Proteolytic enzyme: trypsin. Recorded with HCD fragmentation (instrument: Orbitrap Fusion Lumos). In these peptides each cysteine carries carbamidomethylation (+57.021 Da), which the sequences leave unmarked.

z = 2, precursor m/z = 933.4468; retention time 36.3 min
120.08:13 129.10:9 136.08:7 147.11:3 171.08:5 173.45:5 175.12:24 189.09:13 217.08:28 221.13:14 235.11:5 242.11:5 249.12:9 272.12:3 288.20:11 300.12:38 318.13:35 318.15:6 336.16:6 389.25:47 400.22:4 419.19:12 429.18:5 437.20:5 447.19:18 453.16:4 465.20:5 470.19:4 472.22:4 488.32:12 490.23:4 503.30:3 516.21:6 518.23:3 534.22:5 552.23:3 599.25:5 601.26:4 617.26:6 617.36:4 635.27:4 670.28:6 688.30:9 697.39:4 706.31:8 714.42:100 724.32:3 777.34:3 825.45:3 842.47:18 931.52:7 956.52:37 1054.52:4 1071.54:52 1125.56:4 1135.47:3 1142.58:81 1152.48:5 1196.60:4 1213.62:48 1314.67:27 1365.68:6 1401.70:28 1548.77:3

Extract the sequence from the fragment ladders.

With m/z 933.4468 and charge 2+, the precursor has a neutral mass of 1864.879 Da.

With water plus a proton (19.018) as the starting point, the y ladder from the C-terminus reads:
y1 175.12: +156.10 = R
y2 288.20: +113.08 = L/I
y3 389.25: +101.05 = T
y4 488.32: +99.07 = V
y5 617.36: +129.04 = E
y6 714.42: +97.06 = P
y7 842.47: +128.05 = Q
y8 956.52: +114.05 = N
y9 1071.54: +115.02 = D
y10 1142.58: +71.04 = A
y11 1213.62: +71.04 = A
y12 1314.67: +101.05 = T
y13 1401.70: +87.03 = S
y14 1548.77: +147.07 = F
Mass difference, last y ion to MH+: 317.12 = a mass that would fit M + W

The b ions, taken from the N-terminus, build up from a proton (1.007):
b2 217.08: +216.07 = a mass that would fit D + T, or E + S
b3 318.13: +101.05 = T
b4 465.20: +147.07 = F
b5 552.23: +87.03 = S
b7 724.32: +172.09 = a mass that would fit A + T
b? 1152.48: +428.16 = residues left unassigned

So far the sequence reads [216.07 Da]TFSTAADNQPEVTLR, with masses in place of the unread parts. Any L could be I.

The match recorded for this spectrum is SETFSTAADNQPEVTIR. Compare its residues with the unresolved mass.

216.07 = SE (calculated 216.075)
The whole peptide comes to 1864.880 Da, against 1864.879 measured.

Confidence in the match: 99%
Peak assignments: immonium F 120.08; y1 175.12; a2 189.09; b2 217.08; internal-TF-28 221.13; internal-FS 235.11; internal-TF 249.12; y2 288.20; b3-18 300.12; b3 318.13; internal-TFS-18 318.15; internal-TFS 336.16; y3 389.25; internal-ADNQ 429.18; a4 437.20; b4-18 447.19; b4 465.20; y4 488.32; b5-18 534.22; b5 552.23; y5 617.36; b6-18 635.27; y6-17 697.39; b7-18 706.31; y6 714.42; b7 724.32; b8-18 777.34; y7-17 825.45; y7 842.47; y8 956.52; y9-17 1054.52; y9 1071.54; y10-17 1125.56; y10 1142.58; b11 1152.48; y11-17 1196.60; y11 1213.62; y12 1314.67; y13 1401.70; y14 1548.77